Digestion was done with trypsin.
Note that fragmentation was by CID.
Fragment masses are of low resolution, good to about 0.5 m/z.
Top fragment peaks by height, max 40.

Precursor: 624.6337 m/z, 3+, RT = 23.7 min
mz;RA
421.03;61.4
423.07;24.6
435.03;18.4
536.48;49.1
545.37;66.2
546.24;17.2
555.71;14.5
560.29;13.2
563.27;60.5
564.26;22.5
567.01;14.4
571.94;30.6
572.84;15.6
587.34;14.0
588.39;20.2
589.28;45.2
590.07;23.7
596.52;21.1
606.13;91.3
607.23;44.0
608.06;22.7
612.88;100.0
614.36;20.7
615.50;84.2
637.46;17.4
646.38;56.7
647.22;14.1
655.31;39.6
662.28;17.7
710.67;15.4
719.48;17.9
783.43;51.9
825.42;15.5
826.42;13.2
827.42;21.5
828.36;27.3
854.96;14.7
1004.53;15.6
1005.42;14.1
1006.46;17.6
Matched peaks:
- y3, 435.03
- y4, 563.27
- y5, 662.28
- y9^2, 545.37
- b11^2, 555.71
- b12^2, 606.13
- b13^2, 655.31
- b14^2, 719.48
- b13-18^2, 646.38
- b8 or b15^2, 783.43
- y4 iso1, 564.26
Best hit: TVGHTVTSPNDTVQQC[Carbamidomethyl]K [90%]
PTMs: carbamidomethylation on C16 | Molecular formula: C76H126N24O29S | Calculated mass: 1870.8843 Da | Mass error: -2.7 ppm | Bonds covered: 5 of 16 | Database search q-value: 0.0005 | Neutral mass: 1870.879 Da